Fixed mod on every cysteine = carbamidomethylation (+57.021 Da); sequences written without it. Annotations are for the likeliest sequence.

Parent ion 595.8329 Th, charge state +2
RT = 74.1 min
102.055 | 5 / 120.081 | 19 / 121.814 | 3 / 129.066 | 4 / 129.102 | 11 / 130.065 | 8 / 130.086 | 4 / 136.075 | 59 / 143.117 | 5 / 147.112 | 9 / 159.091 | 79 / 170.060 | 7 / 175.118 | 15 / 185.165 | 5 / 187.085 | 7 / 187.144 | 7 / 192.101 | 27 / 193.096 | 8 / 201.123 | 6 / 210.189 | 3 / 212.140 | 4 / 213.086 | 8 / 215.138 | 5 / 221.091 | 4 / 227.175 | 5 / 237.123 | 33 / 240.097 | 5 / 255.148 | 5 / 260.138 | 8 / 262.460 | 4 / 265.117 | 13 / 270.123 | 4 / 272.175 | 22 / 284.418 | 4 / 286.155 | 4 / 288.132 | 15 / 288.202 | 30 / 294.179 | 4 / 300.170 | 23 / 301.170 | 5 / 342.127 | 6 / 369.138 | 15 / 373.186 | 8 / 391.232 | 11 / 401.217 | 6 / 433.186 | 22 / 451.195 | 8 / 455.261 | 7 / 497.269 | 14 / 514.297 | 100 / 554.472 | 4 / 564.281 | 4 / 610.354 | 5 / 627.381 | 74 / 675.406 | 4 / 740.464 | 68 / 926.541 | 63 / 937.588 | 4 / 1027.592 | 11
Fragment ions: y1 175.118, y2 288.202, y4 514.297, y5 627.381, y6 740.464, y7 926.541, y8 1027.592, b2 265.117, b3 451.195, b4 564.281, y4-NH3 497.269, y5-NH3 610.354, y7-NH3^2+ 455.261, b3-H2O 433.186, a2 237.123, int. LL 227.175, int. TW-CO 260.138, int. TW-H2O 270.123, int. WL-CO 272.175, int. TW 288.132, int. WL 300.170, int. TWL 401.217, immonium E 102.055, immonium Y 136.075, immonium W 159.091
Peptide matches: {"YTWLLPELR": "very high, 99%"}
Modifications: none
Elemental formula: C58H87N13O14
Calculated mass: 1189.6495 Da
Error: +1.4 ppm
Cleavages seen: 7 of 8
Measured neutral mass: 1189.651 Da
Residues the ladder does not order: P6-E7

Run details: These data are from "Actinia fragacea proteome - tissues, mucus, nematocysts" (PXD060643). organism=Actinia fragacea. Proteolytic enzyme: trypsin. Spectrometer: Q Exactive HF.